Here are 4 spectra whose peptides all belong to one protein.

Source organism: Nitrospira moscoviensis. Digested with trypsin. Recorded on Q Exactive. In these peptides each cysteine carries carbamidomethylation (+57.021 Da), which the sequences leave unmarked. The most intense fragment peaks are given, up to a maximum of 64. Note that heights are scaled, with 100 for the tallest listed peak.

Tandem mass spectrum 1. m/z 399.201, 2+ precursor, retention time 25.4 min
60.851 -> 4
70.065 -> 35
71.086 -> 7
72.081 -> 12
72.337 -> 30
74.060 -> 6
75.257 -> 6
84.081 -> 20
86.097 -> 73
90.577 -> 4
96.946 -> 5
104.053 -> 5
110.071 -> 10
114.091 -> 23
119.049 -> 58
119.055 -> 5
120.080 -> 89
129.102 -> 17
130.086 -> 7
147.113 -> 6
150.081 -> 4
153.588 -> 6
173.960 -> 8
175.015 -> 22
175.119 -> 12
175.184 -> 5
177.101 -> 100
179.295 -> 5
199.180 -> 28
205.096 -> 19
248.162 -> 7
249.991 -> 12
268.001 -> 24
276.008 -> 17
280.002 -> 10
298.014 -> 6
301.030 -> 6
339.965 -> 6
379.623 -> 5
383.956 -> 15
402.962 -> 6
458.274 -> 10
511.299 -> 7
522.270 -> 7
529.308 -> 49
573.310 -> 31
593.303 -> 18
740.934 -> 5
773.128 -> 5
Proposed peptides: {"GFASM(ox)LR": "high"}
Interpreted peaks: a2 (177.101) | Imm-F (120.080) | Imm-L/I (86.097) | y5-CH4SO (529.308) | b2 (205.096) | y5 (593.303) | y1 (175.119) | y4-CH4SO (458.274) | y4 (522.270) | Imm-M (104.053)

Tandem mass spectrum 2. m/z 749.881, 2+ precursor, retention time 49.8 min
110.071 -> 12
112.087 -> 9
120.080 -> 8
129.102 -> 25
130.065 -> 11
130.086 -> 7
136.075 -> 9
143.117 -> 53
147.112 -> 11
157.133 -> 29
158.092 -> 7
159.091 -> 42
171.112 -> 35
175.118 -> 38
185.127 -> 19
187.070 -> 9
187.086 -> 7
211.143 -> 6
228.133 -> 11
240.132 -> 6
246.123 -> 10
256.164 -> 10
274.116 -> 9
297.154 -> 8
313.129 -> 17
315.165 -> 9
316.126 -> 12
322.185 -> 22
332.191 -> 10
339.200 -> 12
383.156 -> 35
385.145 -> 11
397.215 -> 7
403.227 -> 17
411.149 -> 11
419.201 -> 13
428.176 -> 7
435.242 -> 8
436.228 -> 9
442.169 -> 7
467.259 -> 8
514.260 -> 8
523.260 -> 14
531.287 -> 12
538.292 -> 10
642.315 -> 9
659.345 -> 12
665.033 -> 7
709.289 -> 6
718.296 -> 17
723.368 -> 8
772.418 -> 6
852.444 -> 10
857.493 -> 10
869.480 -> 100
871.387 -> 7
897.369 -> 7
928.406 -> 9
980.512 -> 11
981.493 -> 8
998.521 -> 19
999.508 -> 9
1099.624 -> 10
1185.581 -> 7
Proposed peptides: {"AVGSWEPLQQAGQK": "very high"}
Interpreted peaks: y8 (869.480) | a2 (143.117) | Imm-W (159.091) | b2 (171.112) | y1-H2O (129.102) | y9 (998.521) | y4 (403.227) | y6 (659.345) | WE internal (316.126) | y5 (531.287) | PLQ internal (339.200) | y1 (147.112) | y9-H2O (980.512) | b3 (228.133) | y3 (332.191) | SW-CO internal (246.123) | PLQQA internal (538.292) | y6-NH3 (642.315) | b4 (315.165) | SW internal (274.116) | PLQQ internal (467.259) | b4-H2O (297.154) | y8++ (435.242) | y9-NH3 (981.493) | y5-NH3 (514.260) | y1-NH3 (130.086) | PL internal (211.143)

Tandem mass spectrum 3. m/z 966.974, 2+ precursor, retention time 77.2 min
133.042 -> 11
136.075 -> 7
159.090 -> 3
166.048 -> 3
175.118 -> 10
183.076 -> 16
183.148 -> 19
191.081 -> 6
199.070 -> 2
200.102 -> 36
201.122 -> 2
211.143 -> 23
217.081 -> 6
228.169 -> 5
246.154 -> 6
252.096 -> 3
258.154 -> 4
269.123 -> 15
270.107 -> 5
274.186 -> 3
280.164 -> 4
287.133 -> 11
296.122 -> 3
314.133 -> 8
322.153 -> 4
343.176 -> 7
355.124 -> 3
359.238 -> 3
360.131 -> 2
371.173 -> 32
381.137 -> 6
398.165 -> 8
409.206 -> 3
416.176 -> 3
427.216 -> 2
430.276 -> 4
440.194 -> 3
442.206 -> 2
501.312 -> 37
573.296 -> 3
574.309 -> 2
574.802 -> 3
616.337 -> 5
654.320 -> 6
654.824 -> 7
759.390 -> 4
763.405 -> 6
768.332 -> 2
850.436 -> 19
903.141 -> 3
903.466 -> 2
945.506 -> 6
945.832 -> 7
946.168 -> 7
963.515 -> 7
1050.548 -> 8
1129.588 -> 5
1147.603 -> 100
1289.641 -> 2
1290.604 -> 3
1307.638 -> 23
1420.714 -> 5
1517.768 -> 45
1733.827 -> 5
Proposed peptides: {"AQSEPLCPSLSFDAALAR": "very high"}
Interpreted peaks: y11 (1147.603) | y14 (1517.768) | y5 (501.312) | b2 (200.102) | PLC internal (371.173) | y12 (1307.638) | PL internal (211.143) | y8 (850.436) | PL-CO internal (183.148) | b2-NH3 (183.076) | b3-H2O (269.123) | b3 (287.133) | Imm-C(cam) (133.042) | y1 (175.118) | b4-H2O (398.165) | SEP internal (314.133) | y10 (1050.548) | y9 (963.515) | y12++ M+1 (654.824) | y12++ (654.320) | y7 (763.405) | y2 (246.154) | SE internal (217.081) | y9-H2O (945.506) | b3-NH3 (270.107) | y13 (1420.714) | y11-H2O (1129.588) | y6 (616.337) | y4 (430.276) | y14++ (759.390) | y12-NH3 (1290.604) | b4 (416.176) | SEP-H2O internal (296.122) | y3 (359.238) | b7-H2O (768.332) | y11++ (574.309) | SE-H2O internal (199.070) | SEPL internal (427.216) | SL internal (201.122)

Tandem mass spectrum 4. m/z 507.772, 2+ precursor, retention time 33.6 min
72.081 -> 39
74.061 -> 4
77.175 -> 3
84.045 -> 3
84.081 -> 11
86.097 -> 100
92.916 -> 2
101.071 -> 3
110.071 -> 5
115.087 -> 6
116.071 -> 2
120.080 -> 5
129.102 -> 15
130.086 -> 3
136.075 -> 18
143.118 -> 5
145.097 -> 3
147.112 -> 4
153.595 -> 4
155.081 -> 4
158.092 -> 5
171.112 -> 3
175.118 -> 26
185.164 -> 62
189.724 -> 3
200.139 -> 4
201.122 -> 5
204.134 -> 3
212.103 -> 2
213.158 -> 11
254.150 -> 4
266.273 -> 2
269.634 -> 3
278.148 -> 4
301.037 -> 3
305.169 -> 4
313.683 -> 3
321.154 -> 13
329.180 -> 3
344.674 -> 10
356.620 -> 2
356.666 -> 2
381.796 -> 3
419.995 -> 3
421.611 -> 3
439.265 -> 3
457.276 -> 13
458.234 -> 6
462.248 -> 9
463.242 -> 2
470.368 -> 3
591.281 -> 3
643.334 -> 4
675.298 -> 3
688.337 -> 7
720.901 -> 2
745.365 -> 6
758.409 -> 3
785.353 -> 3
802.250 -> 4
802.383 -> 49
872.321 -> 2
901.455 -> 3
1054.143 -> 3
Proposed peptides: {"LVGGPEGMVR": "very high"}
Interpreted peaks: Imm-L/I (86.097) | a2 (185.164) | y8 (802.383) | Imm-V (72.081) | y1 (175.118) | b2 (213.158) | y6++ (344.674) | y4 (462.248) | y6 (688.337) | y7 (745.365) | y1-NH3 (158.092) | GP internal (155.081) | y9 (901.455) | Imm-E-H2O (84.045) | y5 (591.281) | y8-NH3 (785.353) | GGP internal (212.103)

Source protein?
Glutathionylspermidine synthase pre-ATP-grasp-like domain-containing protein (NITMOv2_4077, A0A0K2GHR0).

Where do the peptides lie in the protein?
AQSEPLCPSLSFDAALAR (2-19), LVGGPEGMVR (173-182), GFASMLR (183-189), AVGSWEPLQQAGQK (354-367).

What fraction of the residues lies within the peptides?
Of 491 residues, they cover 49 (10%).